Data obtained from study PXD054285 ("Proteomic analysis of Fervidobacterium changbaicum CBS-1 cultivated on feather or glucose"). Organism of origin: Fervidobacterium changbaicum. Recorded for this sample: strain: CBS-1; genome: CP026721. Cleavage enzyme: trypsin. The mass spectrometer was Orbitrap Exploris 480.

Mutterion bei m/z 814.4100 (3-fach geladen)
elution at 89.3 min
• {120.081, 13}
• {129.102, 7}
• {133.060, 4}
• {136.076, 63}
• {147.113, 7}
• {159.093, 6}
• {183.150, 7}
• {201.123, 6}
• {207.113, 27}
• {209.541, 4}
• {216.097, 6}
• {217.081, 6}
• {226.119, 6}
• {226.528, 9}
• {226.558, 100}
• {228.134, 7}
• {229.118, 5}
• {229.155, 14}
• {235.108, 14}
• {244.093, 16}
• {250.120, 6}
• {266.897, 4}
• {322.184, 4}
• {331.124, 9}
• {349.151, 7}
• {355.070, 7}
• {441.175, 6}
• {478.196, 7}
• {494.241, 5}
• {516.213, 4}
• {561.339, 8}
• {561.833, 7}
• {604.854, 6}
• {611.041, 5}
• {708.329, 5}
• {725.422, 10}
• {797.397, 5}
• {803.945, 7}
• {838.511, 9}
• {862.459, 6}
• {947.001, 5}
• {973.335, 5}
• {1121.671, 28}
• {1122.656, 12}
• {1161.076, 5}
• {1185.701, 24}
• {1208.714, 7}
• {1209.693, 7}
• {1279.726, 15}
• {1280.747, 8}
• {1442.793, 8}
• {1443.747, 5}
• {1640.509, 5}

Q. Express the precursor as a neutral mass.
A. A neutral mass of 2440.208 Da follows from (m/z − 1.00728) × 3.

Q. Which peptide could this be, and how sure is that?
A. YANEMLNYYASPSVIHSILQK
Estimated probability: 0.99

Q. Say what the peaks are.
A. 129.102 (y1-H2O); 136.076 (immonium Y); 147.113 (y1); 207.113 (a2); 235.108 (b2); 349.151 (b3); 441.175 (int(NYY)); 478.196 (b4); 561.339 (y10++); 604.854 (y11++); 725.422 (y6); 838.511 (y7); 1121.671 (y10); 1208.714 (y11); 1279.726 (y12); 1442.793 (y13)

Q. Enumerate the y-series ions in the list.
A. y1, y6, y7, y10, y11, y12 and y13.

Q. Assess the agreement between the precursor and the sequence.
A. We calculate m/z 814.4105, so the error is -0.6 ppm.

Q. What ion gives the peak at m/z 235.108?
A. Assignment for m/z 235.108: b2, i.e. the first 2 residues (YA), charge 1+.

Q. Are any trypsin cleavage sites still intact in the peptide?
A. Missed cleavages: none.